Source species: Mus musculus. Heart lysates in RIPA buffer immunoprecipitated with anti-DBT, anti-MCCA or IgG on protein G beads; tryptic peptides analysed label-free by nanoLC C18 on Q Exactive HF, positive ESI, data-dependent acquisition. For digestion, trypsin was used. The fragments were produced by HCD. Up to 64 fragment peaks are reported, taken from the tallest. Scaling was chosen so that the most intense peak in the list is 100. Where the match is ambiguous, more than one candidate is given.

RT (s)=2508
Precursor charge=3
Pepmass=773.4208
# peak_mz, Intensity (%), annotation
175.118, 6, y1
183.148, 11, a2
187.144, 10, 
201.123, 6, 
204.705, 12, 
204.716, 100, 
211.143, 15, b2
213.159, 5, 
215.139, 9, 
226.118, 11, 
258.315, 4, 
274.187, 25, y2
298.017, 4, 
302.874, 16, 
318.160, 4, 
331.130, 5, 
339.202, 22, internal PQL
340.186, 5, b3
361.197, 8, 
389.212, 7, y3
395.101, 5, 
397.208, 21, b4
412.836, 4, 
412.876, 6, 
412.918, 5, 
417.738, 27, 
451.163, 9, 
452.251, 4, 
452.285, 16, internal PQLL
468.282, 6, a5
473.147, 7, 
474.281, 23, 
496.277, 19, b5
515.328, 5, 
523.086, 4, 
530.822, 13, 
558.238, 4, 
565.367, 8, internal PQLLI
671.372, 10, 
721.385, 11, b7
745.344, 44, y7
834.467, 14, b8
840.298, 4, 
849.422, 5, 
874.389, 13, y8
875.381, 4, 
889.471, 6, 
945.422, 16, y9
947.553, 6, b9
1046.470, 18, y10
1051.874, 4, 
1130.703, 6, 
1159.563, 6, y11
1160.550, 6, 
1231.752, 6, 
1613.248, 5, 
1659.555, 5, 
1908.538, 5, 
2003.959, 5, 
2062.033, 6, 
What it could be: {"(+26.02)-IAEGVPQLLIVLTAEPSGDDVR": "moderate, 80%"}
Measured neutral mass: 2317.241 Da